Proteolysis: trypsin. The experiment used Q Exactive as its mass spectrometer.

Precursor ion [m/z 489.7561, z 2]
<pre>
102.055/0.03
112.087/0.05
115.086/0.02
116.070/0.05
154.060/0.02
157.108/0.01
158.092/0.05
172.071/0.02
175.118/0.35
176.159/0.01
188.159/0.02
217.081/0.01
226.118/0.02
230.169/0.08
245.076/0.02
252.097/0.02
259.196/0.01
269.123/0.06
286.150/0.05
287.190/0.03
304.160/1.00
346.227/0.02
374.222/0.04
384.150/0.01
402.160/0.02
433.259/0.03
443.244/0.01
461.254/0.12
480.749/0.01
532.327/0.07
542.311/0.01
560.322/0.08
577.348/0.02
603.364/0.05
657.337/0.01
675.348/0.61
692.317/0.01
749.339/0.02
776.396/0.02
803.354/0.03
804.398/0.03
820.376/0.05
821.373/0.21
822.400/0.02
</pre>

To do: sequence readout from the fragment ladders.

A precursor at m/z 489.7561 with charge 2+ means a neutral mass of 977.498 Da.

Start at 19.018 (water plus a proton) and follow the y series from the C-terminus:
y1 175.118: +156.100 = R
y2 304.160: +129.042 = E
y ion 692.317: +388.157 = residues not identified by this step
The whole peptide (MH+) lies 286.19 above the last y ion, matching G with the terminal +229.16

Series: b; read from: N-terminus; start: a proton (1.007):
b1 287.190: +286.183 = G with the terminal +229.16
b2 374.222: +87.032 = S
b3 461.254: +87.032 = S
b4 560.322: +99.068 = V
b5 675.348: +115.026 = D
b6 804.398: +129.050 = E
Between the last b ion and the whole peptide (MH+ - H2O): 156.10 = R

It matches (tmt)-GSSVDER, which is 977.498 Da by calculation.

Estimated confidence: 99%
Fragment matches: immonium E at 102.055; immonium R-NH3 at 112.087; y(1)-H2O at 157.108; y(1)-NH3 at 158.092; y(1) at 175.118; internal-DE-CO at 217.081; intact tag at 230.169; internal-DE at 245.076; a(1) at 259.196; y(2)-H2O at 286.150; b(1) at 287.190; y(2) at 304.160; a(2) at 346.227; b(2) at 374.222; y(3)-NH3 at 402.160; a(3) at 433.259; b(3)-H2O at 443.244; b(3) at 461.254; p-H2O^2+ at 480.749; a(4) at 532.327; b(4)-H2O at 542.311; b(4) at 560.322; b(5)-H2O at 657.337; b(5) at 675.348; y(6) at 692.317; a(6) at 776.396; b(6) at 804.398